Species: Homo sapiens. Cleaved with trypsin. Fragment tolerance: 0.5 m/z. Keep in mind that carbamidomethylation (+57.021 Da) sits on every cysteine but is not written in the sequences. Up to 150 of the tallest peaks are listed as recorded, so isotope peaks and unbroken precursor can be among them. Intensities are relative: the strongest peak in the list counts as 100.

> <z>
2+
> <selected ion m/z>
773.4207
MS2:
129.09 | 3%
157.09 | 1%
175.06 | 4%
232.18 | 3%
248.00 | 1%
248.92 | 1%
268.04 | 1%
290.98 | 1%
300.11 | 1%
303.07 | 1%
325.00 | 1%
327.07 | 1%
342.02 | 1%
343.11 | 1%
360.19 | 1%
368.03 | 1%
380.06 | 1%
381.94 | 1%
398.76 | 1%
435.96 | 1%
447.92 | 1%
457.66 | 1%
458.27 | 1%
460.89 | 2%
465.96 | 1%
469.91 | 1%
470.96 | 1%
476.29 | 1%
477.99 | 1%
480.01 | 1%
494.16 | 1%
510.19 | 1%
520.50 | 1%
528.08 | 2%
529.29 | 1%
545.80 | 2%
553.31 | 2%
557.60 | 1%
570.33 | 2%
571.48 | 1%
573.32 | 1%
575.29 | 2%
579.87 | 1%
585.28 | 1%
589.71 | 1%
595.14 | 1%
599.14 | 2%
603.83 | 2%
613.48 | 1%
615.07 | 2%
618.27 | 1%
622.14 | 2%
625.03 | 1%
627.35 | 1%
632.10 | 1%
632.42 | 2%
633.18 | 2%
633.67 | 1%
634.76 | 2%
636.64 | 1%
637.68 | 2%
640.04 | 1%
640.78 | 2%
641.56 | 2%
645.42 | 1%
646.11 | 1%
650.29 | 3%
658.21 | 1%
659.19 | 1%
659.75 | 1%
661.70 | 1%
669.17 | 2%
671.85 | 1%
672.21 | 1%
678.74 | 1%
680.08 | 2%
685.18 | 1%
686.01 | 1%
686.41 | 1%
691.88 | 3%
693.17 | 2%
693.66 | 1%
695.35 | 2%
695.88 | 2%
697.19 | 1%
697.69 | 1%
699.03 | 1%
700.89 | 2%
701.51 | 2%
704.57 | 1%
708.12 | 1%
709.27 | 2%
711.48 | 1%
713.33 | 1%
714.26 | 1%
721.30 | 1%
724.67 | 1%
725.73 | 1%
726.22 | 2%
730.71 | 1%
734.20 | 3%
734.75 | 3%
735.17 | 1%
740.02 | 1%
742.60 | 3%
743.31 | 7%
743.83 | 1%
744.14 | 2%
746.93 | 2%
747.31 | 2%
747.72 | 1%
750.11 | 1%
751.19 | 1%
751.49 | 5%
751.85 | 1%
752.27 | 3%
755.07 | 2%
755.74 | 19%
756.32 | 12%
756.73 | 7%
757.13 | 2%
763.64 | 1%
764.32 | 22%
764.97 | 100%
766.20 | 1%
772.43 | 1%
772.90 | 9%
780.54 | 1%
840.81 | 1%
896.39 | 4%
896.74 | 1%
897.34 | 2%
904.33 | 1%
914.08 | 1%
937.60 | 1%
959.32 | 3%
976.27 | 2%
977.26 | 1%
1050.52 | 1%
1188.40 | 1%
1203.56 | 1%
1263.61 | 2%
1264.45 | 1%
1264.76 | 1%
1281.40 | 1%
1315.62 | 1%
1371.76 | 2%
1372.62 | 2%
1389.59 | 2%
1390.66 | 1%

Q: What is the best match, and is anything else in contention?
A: QHNNRPTQPLKGR
Confidence: 99%
Other contenders: none in contention

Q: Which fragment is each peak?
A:
mz,ion
764.32,precursor-H2O^2
175.06,y(1)
896.39,y(8)
232.18,y(2)
959.32,b(8)-NH3
650.29,b(5)
633.18,b(5)-NH3
570.33,y(5)
709.27,y(12)^2
747.31,b(6)

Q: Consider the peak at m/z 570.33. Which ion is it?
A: m/z 570.33 represents y(5), namely the last 5 residues (PLKGR), charge 1+.

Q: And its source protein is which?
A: Carbonic anhydrase 1 (CA1, P00915), residues 243 to 255.

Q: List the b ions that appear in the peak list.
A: b5 and b6.

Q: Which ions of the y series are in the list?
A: y1, y2, y5, y8 and y12.